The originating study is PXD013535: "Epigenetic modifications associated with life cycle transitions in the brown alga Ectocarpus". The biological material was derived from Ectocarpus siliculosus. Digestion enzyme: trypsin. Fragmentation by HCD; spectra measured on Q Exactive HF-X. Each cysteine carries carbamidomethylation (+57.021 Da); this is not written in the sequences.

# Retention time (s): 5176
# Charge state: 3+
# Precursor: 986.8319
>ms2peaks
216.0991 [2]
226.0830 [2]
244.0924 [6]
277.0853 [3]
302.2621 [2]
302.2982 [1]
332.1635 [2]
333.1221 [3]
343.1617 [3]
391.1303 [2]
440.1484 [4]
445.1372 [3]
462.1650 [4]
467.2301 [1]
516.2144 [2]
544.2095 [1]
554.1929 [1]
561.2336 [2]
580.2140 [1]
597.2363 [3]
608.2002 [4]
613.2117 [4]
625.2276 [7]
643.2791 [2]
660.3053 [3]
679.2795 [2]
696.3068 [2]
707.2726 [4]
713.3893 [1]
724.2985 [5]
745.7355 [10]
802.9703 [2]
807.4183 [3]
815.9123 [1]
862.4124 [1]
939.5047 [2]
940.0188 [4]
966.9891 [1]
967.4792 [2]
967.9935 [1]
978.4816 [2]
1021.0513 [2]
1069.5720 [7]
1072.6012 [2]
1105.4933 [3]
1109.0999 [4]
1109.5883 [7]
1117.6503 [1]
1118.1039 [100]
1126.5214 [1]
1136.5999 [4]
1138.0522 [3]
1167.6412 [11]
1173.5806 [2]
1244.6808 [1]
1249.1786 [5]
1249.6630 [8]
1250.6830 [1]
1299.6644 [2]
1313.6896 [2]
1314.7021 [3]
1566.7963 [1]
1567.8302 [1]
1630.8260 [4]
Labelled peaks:
- y15²⁺, 802.9703
- y18²⁺ +GSE, 939.5047
- y19²⁺ +Y, 1021.0513
- y20²⁺ +P, 1069.5720
- y21²⁺ +P, 1118.1039
- y22²⁺ +V, 1167.6412
- y23²⁺ +Y, 1249.1786
- y24²⁺ +E, 1313.6896
- b3 +ANM(+15.99), 333.1221
- b4 +E, 462.1650
- b5 +Y, 625.2276
- b6 +V, 724.2985
- y21-H2O²⁺, 1109.0999
- y21-NH3²⁺, 1109.5883
- b4-NH3, 445.1372
- b5-CH4SO, 561.2336
- b5-NH3, 608.2002
- b6-NH3, 707.2726
- a5, 597.2363
- a6, 696.3068
- int(GTG), 216.0991
- int(M(+15.99)E), 277.0853
- int(NM(+15.99)E), 391.1303
- int(M(+15.99)EY), 440.1484
- int(NM(+15.99)EY), 554.1929
Match: ANM(+15.99)EYVPPYGSEGALYLRPLLFGTGAR
Probability: 0.90
Elemental formula: C135H204N34O39S
Calculated monoisotopic mass: 2957.4746 Da
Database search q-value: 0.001
Protein: Branched chain amino acid aminotransferase (BCAT1, D8LT73)
Residues: 122-148
Protein's organism: Ectocarpus siliculosus
Neutral mass: 2957.474 Da
Order not fixed by the main ion series: A1-M3, G10-E12, G13-R27